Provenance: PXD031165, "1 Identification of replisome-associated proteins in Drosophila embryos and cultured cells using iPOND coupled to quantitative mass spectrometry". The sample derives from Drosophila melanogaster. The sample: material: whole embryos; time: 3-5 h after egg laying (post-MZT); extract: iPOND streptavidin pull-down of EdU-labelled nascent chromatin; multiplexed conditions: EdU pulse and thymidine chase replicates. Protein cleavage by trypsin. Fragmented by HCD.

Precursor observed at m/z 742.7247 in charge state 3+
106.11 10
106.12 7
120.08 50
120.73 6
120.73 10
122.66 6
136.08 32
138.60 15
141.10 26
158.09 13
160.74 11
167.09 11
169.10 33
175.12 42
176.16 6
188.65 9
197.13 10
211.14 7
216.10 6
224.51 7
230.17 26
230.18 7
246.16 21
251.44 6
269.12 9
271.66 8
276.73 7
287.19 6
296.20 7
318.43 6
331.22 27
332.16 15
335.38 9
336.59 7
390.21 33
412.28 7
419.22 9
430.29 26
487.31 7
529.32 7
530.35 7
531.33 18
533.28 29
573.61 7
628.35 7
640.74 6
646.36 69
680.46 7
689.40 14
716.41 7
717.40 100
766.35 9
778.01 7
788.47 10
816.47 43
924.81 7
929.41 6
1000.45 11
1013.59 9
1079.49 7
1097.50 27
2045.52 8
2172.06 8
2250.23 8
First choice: (tmt)-TVTN(deam)AVITVPAYFNDSQR
Match probability: 0.99
Next best: nothing close
Monoisotopic mass: 2225.1531 Da
Error: -0.4 ppm
Share of listed intensity explained: 67%
Bonds covered: 12 of 17
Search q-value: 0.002
From protein: Heat shock 70 kDa protein cognate 4 (Hsc70-4, P11147)
Observed mass: 2225.152 Da
Fragment annotation:
106.11 10 ?
106.12 7 ?
120.08 50 imm F
120.73 6 ?
120.73 10 ?
122.66 6 ?
136.08 32 imm Y
138.60 15 ?
141.10 26 internal-PA-CO
158.09 13 y1-NH3+
160.74 11 ?
167.09 11 ?
169.10 33 internal-PA
175.12 42 y1+
176.16 6 ?
188.65 9 ?
197.13 10 internal-VP
211.14 7 ?
216.10 6 internal-SQ
224.51 7 ?
230.17 26 cleaved tag
230.18 7 ?
246.16 21 ?
251.44 6 ?
269.12 9 ?
271.66 8 ?
276.73 7 ?
287.19 6 ?
296.20 7 ?
318.43 6 ?
331.22 27 b1+
332.16 15 internal-PAY
335.38 9 ?
336.59 7 ?
390.21 33 y3+
412.28 7 b2-H2O+
419.22 9 ?
430.29 26 b2+
487.31 7 ?
529.32 7 ?
530.35 7 ?
531.33 18 b3+
533.28 29 ?
573.61 7 ?
628.35 7 b4-H2O+
640.74 6 ?
646.36 69 b4+
680.46 7 ?
689.40 14 a5+
716.41 7 ?
717.40 100 b5+
766.35 9 y6+
778.01 7 ?
788.47 10 a6+
816.47 43 b6+
924.81 7 ?
929.41 6 y7+
1000.45 11 y8+
1013.59 9 ?
1079.49 7 y9-H2O+
1097.50 27 y9+
2045.52 8 ?
2172.06 8 ?
2250.23 8 ?